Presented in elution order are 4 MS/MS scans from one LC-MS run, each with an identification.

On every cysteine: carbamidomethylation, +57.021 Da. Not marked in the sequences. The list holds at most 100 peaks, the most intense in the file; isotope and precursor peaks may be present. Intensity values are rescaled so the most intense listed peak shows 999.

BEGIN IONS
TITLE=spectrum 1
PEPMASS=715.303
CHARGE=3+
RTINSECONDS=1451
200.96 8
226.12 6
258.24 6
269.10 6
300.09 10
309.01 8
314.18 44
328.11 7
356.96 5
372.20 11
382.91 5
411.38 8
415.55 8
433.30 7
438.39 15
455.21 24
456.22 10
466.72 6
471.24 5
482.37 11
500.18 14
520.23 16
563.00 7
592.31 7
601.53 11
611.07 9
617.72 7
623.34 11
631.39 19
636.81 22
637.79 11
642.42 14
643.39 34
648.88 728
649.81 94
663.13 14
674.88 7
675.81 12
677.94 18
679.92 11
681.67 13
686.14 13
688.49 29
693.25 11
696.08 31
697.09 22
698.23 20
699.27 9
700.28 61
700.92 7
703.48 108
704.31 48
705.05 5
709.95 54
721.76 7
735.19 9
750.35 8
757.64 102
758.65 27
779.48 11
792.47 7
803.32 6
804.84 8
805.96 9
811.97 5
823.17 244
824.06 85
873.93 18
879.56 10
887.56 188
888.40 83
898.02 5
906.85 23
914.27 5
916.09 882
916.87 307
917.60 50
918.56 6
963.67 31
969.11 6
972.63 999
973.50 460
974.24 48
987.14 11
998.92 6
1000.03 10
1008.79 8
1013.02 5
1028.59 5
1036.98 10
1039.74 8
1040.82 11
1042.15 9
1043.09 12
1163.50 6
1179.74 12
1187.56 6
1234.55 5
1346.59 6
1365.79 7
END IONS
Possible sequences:
1) AELGEMDTEEEEEADYRK (99%)
Backbone bonds with an ion: 6 of 17 | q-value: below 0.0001 | Protein's organism: Eubacterium limosum
Assignments: 700.28 (y11(2+)) | 757.64 (y12(2+)) | 823.17 (y13(2+)) | 887.56 (y14(2+)) | 916.09 (y15(2+)) | 972.63 (y16(2+)) | 648.88 (y16(3+)) | 314.18 (b3) | 906.85 (y15-H2O(2+))

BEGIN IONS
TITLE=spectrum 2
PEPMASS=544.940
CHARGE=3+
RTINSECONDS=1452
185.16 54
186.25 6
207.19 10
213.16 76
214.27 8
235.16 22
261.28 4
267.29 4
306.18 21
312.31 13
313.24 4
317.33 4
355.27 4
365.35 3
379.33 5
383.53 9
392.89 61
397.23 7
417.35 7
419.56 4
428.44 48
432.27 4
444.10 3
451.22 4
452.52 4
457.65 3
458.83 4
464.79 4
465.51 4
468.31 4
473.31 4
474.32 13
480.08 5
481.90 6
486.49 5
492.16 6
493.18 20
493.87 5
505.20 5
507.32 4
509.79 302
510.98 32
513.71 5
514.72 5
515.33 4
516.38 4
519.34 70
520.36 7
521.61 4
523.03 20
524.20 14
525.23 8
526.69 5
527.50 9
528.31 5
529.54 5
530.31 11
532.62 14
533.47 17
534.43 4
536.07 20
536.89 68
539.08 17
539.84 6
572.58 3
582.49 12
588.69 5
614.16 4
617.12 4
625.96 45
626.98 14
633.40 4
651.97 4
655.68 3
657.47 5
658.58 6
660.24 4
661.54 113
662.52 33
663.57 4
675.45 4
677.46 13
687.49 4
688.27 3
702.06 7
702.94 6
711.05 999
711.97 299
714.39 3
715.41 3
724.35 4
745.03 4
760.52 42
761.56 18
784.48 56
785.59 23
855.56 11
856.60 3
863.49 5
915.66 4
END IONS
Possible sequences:
1) IVVASVYGDCHDIGK (90%)
Backbone bonds with an ion: 4 of 14 | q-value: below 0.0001
Assignments: 625.96 (y11(2+)) | 661.54 (y12(2+)) | 711.05 (y13(2+)) | 760.52 (y14(2+)) | 213.16 (b2) | 185.16 (a2)

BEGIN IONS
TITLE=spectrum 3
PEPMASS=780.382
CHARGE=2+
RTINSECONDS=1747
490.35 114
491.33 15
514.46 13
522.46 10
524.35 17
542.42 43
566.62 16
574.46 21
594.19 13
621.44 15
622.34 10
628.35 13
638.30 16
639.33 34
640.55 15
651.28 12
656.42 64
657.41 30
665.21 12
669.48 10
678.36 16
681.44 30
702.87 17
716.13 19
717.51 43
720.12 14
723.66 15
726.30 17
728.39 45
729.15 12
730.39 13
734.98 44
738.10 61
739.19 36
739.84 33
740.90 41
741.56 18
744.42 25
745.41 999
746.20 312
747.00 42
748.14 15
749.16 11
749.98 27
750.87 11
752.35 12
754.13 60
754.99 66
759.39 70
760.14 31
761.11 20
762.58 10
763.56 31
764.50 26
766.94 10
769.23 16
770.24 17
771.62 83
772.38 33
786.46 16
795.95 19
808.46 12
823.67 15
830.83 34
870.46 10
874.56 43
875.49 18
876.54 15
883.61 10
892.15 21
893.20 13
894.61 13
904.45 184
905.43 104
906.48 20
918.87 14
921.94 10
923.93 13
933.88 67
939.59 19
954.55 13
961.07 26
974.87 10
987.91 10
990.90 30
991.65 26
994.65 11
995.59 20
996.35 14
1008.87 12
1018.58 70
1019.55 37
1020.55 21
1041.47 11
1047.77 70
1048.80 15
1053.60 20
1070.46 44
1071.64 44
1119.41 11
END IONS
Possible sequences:
1) VLDTLNPEGMPSMR (99%)
Backbone bonds with an ion: 3 of 13 | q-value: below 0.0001
Assignments: 490.35 (y4) | 904.45 (y8) | 1018.58 (y9) | 542.42 (b5) | 656.42 (b6) | 639.33 (b6-NH3) | 1053.60 (b10-NH3) | 771.62 (prec-H2O(2+)) | 491.33 (y4 iso1) | 657.41 (b6 iso1) | 905.43 (y8 iso1) | 1019.55 (y9 iso1)

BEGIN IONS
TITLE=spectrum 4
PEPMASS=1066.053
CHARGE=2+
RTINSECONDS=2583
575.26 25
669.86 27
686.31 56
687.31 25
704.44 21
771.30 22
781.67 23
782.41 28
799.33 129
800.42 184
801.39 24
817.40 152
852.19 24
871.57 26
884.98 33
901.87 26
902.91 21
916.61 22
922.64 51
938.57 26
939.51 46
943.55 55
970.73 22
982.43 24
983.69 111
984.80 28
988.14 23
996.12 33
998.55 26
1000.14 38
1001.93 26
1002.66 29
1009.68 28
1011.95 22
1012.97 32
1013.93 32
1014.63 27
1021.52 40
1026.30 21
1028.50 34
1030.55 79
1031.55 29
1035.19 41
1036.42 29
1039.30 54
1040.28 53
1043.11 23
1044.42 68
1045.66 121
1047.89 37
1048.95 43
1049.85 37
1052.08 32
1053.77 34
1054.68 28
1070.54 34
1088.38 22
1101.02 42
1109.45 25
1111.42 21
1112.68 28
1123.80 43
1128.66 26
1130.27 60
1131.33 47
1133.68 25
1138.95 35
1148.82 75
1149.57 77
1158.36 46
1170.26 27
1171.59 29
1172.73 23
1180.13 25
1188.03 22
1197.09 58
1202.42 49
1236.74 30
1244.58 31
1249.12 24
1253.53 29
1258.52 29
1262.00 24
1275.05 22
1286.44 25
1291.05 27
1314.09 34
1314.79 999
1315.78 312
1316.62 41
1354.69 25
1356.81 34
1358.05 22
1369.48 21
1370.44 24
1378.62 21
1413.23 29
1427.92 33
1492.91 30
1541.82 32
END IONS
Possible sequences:
1) ELSMENIPFSPAELAELLK (99%)
Backbone bonds with an ion: 3 of 18 | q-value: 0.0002 | Protein's organism: Eubacterium limosum
Assignments: 983.69 (y9) | 1314.79 (y12) | 704.44 (b6) | 817.40 (b7) | 799.33 (b7-H2O) | 800.42 (b7-NH3) | 801.39 (b7-NH3 iso1) | 984.80 (y9 iso1) | 1315.78 (y12 iso1)

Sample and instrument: The sample was obtained from Eubacterium limosum. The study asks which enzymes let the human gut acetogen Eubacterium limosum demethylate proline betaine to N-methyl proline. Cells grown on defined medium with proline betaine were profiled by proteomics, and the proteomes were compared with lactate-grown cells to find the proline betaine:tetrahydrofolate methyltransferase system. Experimental condition: strain: ATCC 8486; material: cells; medium: defined medium with 50 mM proline betaine; treatment: growth substrate proline betaine. Cleaved with trypsin. Acquisition instrument: Orbitrap Fusion. Fragments were measured at unit resolution, so match them within 0.5 m/z.